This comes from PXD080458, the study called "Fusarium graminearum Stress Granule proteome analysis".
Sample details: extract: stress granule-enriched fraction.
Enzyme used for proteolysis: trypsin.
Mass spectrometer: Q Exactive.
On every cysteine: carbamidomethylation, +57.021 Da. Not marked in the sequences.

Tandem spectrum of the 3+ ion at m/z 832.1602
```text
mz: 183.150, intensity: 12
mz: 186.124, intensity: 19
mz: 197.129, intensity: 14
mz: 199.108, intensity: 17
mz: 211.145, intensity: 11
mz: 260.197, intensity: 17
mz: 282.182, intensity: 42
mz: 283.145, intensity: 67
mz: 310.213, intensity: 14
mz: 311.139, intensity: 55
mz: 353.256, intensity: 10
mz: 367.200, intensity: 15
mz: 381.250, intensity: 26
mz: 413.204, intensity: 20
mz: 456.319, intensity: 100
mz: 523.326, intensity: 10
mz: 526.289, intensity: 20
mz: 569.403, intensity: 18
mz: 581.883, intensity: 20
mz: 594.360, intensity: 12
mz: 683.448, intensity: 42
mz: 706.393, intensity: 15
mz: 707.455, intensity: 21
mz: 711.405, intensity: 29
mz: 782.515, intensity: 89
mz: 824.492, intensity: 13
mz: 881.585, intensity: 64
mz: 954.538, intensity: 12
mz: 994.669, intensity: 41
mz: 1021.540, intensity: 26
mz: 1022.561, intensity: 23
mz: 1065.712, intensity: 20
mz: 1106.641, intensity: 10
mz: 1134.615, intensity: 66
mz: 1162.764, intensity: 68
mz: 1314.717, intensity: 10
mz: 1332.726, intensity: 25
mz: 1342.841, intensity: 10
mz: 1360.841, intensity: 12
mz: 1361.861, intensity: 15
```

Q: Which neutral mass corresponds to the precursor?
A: Using (m/z − 1.00728) × 3, the mass is 2493.459 Da.

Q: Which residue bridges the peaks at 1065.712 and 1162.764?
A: Peak-to-peak difference 97.052; matches proline (P), residue mass 97.053.

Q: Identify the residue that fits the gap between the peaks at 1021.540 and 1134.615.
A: Gap: 113.075 | Match: leucine or isoleucine (L/I) | Residue mass: 113.084

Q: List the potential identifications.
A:
1. YFIGKPISDLPTPALVVNLPVLK | 99%

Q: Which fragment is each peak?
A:
183.150  int(PI-28)
186.124  int(GK)
197.129  int(PV)
199.108  int(PT)
211.145  int(PI)
260.197  y2
282.182  int(PAL)
283.145  a2
310.213  int(LPV)
311.139  b2
367.200  int(PTPA)
381.250  int(PALV)
413.204  int(PISD)
456.319  y4
526.289  int(PISDL)
569.403  y5
581.883  y11^2
594.360  int(PALVVN)
683.448  y6
706.393  b6
782.515  y7
881.585  y8
954.538  b18-18^2
994.669  y9
1021.540  b9
1065.712  y10
1134.615  b10
1162.764  y11
1314.717  b12-18
1332.726  b12
1342.841  y13-18

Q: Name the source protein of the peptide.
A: D-serine dehydratase (MDCFG202_LOCUS307033, A0A9N8RFG1, Gibberella zeae), residues 10 to 32 (not unique: other genes encoding it, 1).

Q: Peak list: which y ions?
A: y2, y4, y5, y6, y7, y8, y9, y10 and y11.

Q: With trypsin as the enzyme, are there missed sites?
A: No missed cleavages.